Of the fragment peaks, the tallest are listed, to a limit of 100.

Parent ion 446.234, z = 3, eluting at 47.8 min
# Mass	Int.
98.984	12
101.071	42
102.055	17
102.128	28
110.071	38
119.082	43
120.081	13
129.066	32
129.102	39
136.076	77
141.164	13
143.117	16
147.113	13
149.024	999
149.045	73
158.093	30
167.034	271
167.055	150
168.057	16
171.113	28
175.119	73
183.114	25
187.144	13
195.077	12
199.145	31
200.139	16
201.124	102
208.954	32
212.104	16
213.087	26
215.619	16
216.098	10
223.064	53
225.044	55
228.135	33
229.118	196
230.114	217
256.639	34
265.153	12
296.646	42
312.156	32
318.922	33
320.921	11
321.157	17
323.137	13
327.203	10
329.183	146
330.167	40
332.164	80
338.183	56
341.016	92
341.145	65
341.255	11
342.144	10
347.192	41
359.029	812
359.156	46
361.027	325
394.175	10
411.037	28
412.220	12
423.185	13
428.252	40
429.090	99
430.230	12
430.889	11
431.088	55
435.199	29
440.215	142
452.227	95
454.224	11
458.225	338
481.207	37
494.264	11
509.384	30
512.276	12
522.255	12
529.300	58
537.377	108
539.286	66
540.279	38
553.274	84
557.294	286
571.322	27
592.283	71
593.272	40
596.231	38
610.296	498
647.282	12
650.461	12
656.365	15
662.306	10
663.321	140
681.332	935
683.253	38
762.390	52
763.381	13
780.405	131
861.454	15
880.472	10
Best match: VETQVVAGTNYR (very strong, 99%)
PTMs: none; Formula: C57H93N17O20; Monoisotopic mass: 1335.6783 Da; Matched intensity: 53%; Backbone bonds with an ion: 10 of 11; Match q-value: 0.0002; Order not fixed by the main ion series: V1-E2
Identified fragments: 101.071 [immonium Q]; 102.055 [immonium E]; 129.066 [int. AG]; 136.076 [immonium Y]; 143.117 [int. VA-28]; 158.093 [y1-17]; 171.113 [int. VA]; 175.119 [y1]; 199.145 [int. VV]; 200.139 [int. QV-28]; 201.124 [a2]; 212.104 [int. TQ-18]; 216.098 [int. TN]; 228.135 [int. QV]; 229.118 [b2]; 230.114 [int. TQ]; 296.646 [y5-18^2]; 312.156 [b3-18]; 321.157 [y2-17]; 327.203 [int. QVV]; 329.183 [int. TQV]; 330.167 [b3]; 332.164 [y6-18^2]; 338.183 [y2]; 341.145 [int. ETQ-18]; 359.156 [int. ETQ]; 428.252 [int. TQVV]; 430.230 [a4]; 435.199 [y3-17]; 440.215 [b4-18]; 452.227 [y3]; 458.225 [b4]; 529.300 [a5]; 539.286 [b5-18]; 553.274 [y4]; 557.294 [b5]; 592.283 [y5-18]; 593.272 [y5-17]; 610.296 [y5]; 656.365 [b6]; 663.321 [y6-18]; 681.332 [y6]; 762.390 [y7-18]; 763.381 [y7-17]; 780.405 [y7]; 861.454 [y8-18]

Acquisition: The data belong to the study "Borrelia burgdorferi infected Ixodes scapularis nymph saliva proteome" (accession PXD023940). Sample details: organism: Ixodes scapularis; material: saliva. Digestion was done with trypsin. Mass spectrometer used: Q Exactive.